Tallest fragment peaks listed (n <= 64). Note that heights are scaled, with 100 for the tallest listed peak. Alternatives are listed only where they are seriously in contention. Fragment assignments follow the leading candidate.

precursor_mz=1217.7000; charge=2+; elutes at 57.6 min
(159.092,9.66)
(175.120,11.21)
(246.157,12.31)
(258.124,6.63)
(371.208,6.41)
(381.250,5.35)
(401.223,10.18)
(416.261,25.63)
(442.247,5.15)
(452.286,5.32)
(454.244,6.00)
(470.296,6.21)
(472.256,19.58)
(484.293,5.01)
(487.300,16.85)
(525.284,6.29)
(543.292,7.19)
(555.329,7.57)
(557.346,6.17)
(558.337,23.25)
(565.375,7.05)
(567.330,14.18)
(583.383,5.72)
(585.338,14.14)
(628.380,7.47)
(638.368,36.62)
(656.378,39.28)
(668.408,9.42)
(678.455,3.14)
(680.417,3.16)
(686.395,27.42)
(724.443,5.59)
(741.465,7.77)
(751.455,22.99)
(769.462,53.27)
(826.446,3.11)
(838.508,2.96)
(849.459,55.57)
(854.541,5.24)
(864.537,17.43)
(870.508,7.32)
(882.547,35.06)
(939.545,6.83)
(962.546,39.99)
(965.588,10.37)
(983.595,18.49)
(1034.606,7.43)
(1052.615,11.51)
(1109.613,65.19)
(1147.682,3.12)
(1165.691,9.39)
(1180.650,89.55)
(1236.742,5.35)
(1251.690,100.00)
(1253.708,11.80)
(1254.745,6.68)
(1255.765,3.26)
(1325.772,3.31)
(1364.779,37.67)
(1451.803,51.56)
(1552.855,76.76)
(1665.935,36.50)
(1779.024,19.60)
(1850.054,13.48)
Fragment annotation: 159.092 immonium W | 175.120 y1 | 246.157 y2 | 258.124 int WA | 371.208 int LWA | 401.223 b3 | 416.261 y4 | 442.247 int WALA | 454.244 b4-H2O | 472.256 b4 | 484.293 int LWAL | 487.300 y5 | 557.346 a5 | 558.337 y6 | 567.330 b5-H2O | 585.338 b5 | 628.380 a6 | 638.368 b6-H2O | 656.378 b6 | 686.395 y7 | 741.465 a7 | 751.455 b7-H2O | 769.462 b7 | 849.459 y8 | 864.537 b8-H2O | 882.547 b8 | 962.546 y9 | 965.588 b9-H2O | 983.595 b9 | 1052.615 b10-H2O | 1109.613 y10 | 1165.691 b11-H2O | 1180.650 y11 | 1236.742 b12-H2O | 1251.690 y12 | 1254.745 b12 | 1325.772 b13 | 1364.779 y13 | 1451.803 y14 | 1552.855 y15 | 1665.935 y16 | 1779.024 y17 | 1850.054 y18
Likeliest peptide: TLWALALLTSLAAFLYQAAGLAR
Confidence in the match: almost certain
Modified residues: none
Mass error: +2.9 ppm
Share of listed intensity explained: 90%
Cleavages seen: 19 of 22
Protein: Acid-sensing ion channel 4 (ASIC4, Q96FT7)
Protein positions: 68-90
Precursor neutral mass: 2433.385 Da

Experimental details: Sample origin: Homo sapiens. Enzyme used for proteolysis: trypsin. The spectra were recorded with HCD fragmentation.